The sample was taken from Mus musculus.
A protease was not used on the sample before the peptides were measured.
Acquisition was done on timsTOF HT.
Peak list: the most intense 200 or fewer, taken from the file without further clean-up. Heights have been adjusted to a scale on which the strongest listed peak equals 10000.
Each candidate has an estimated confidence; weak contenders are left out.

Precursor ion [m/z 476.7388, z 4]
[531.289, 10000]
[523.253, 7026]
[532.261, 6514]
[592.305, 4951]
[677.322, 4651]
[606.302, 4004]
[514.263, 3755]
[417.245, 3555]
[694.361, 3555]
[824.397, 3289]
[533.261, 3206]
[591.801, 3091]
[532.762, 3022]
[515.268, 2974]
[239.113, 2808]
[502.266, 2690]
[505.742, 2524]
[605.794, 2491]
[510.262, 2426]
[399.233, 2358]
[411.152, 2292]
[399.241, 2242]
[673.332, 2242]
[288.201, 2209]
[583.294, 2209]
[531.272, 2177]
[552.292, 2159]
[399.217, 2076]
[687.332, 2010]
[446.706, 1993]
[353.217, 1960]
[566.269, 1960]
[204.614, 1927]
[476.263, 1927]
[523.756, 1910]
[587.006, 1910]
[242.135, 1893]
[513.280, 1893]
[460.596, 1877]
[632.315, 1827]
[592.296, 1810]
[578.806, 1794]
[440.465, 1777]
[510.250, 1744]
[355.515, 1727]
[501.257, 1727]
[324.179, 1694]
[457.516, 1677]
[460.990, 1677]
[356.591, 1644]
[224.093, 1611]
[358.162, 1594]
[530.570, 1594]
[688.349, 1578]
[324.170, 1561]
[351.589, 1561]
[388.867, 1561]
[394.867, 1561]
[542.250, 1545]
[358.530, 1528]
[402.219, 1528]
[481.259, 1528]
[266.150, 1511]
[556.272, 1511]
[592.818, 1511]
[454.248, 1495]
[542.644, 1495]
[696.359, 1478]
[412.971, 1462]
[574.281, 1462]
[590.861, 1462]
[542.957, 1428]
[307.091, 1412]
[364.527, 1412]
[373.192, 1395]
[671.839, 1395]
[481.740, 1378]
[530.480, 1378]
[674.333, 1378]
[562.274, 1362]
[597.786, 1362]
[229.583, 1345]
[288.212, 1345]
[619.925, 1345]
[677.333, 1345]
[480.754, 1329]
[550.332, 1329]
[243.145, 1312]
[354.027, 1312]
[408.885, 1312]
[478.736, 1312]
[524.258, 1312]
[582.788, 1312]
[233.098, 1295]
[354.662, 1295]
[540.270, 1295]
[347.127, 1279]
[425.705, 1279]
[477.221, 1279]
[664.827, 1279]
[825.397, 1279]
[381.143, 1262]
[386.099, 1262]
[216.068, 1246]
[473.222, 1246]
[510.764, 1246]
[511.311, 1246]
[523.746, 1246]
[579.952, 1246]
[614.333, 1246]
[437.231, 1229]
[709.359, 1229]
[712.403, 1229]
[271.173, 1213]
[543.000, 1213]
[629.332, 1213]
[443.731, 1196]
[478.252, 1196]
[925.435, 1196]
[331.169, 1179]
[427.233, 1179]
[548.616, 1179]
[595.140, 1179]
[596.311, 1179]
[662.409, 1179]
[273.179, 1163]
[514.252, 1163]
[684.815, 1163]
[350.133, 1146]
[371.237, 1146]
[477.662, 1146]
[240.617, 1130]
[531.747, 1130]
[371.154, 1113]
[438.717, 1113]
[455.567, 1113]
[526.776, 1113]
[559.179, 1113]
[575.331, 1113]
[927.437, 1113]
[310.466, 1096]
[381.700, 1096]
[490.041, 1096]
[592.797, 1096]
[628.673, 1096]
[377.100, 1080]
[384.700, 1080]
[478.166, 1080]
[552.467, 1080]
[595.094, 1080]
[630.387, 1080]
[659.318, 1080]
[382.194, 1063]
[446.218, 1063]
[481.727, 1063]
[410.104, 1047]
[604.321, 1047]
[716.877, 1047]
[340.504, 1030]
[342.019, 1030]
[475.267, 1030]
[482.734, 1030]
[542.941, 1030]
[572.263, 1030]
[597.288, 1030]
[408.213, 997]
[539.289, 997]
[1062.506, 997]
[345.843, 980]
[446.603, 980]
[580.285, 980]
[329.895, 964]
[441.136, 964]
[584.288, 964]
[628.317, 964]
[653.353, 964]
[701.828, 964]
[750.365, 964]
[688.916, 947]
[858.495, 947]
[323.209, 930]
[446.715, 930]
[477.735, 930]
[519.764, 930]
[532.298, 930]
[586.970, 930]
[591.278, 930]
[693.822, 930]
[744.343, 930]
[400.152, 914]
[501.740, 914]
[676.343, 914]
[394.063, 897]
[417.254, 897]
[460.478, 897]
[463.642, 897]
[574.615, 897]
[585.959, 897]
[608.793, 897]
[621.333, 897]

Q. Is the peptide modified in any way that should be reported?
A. None to report.

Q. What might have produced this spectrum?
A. MEKIWHHTFYNELR
Probability: 0.99

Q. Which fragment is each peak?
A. [(288.201, "y2"), (417.245, "y3"), (531.289, "y4"), (266.150, "y4 2+"), (694.361, "y5"), (540.270, "y8 2+"), (608.793, "y9 2+"), (701.828, "y10 2+"), (548.616, "y12 3+"), (502.266, "b4"), (688.349, "b5"), (481.740, "b7 2+"), (532.261, "b8 2+"), (605.794, "b9 2+"), (687.332, "b10 2+"), (744.343, "b11 2+"), (271.173, "y2-NH3"), (399.233, "y3-H2O"), (513.280, "y4-H2O"), (514.263, "y4-NH3"), (676.343, "y5-H2O"), (677.322, "y5-NH3"), (824.397, "y6-NH3"), (925.435, "y7-NH3"), (1062.506, "y8-NH3"), (531.272, "y8-H2O 2+"), (531.747, "y8-NH3 2+"), (473.222, "b7-NH3 2+"), (523.253, "b8-H2O 2+"), (523.746, "b8-NH3 2+"), (597.288, "b9-NH3 2+"), (233.098, "a2"), (437.231, "int IWH"), (523.756, "b8-H2O 2+ iso1"), (524.258, "b8-H2O 2+ iso2"), (532.762, "b8 2+ iso1"), (533.261, "b8 2+ iso2"), (597.786, "b9-NH3 2+ iso1"), (825.397, "y6-NH3 iso1")]